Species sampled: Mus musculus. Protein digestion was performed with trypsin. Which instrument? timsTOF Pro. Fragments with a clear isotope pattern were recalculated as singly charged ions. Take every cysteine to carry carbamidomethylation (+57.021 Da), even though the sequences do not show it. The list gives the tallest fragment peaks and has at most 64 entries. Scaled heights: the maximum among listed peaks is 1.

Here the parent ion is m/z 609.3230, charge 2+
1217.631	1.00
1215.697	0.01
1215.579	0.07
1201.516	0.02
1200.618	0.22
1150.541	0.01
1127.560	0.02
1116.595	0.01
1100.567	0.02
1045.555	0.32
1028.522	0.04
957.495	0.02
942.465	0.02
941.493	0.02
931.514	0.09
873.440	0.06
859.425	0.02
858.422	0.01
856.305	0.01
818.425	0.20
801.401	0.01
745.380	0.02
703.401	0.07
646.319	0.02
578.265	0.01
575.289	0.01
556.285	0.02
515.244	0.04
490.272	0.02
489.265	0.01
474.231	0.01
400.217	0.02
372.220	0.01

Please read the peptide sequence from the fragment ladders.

A precursor at m/z 609.3230 with charge 2+ means a neutral mass of 1216.631 Da.

The y series is read from the C-terminus and starts from water plus a proton (19.018):
y? 489.265: +470.247 = an unassigned stretch
y? 703.401: +214.136 = possibly L/I + T (order not shown)
y? 818.425: +115.024 = D
y? 931.514: +113.089 = L/I
y? 1045.555: +114.041 = N
y? 1116.595: +71.040 = A
Last y -> MH+ (whole peptide): 101.04 = T

Starting from a proton (1.007), the b series reads from the N-terminus:
b? 400.217: +399.210 = an unassigned stretch
b? 515.244: +115.027 = D
b? 858.422: +343.178 = an unassigned stretch
b? 957.495: +99.073 = V
What remains between the final b ion and the whole peptide (MH+, less water)? 242.13 = possibly E + L/I, or K + N (order not shown)

Between the cleavages of b 858.422 and y 489.265, by the precursor mass: 129.04 = E

These singly charged ions give only part of the sequence: TANLD{214.136}EV{242.13}. I and L are not distinguished.

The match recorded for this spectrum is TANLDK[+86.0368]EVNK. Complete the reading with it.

The gap of 214.136 is K[+86.0368], calculated 214.132.
The gap of 242.13 is NK, calculated 242.138.
Total: 1216.630 Da calculated, 1216.631 Da from the precursor.

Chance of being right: 90%
What each peak is: 489.265 (y_4+); 703.401 (y_5+); 818.425 (y_6+); 931.514 (y_7+); 1045.555 (y_8+); 1116.595 (y_9+); 400.217 (b_4+); 515.244 (b_5+); 858.422 (b_7+); 957.495 (b_8+); 801.401 (y_6-NH3+); 1028.522 (y_8-NH3+)